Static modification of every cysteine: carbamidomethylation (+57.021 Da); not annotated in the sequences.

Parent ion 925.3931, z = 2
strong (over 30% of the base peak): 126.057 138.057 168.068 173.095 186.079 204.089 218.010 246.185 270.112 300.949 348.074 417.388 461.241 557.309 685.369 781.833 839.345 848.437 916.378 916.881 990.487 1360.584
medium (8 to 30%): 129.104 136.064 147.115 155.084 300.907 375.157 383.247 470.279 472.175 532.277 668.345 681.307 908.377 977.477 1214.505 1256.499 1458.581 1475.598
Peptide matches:
* ATDSDGN[Ammonia-loss]DNEYQSSHVK - very low, 35%
* ATDSDGNDN[Ammonia-loss]EYQSSHVK - very low, 35%
The doubt is over which residue is modified.
Ion assignments for the first candidate:
- 557.309: y5
- 173.095: b2
- 916.881: precursor-17^2
- 848.437: y7
- 1360.584: y12
- 685.369: y6
- 839.345: y15^2
- 916.378: precursor-18^2
- 246.185: y2
- 270.112: b3-18
- 781.833: y14^2
- 977.477: y8
- 155.084: b2-18
- 470.279: y4
- 129.104: y1-18
- 1458.581: y13-17
- 147.115: y1
- 472.175: b5-18
- 383.247: y3
- 668.345: y6-17
- 375.157: b4

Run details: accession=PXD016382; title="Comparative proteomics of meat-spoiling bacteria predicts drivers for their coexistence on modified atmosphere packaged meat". Recorded for this sample: material: bacterial cells; medium: meat simulation medium; time: exponential growth phase. Protein cleavage by trypsin. The fragmentation method was HCD, and the measurements were made on Q Exactive HF-X.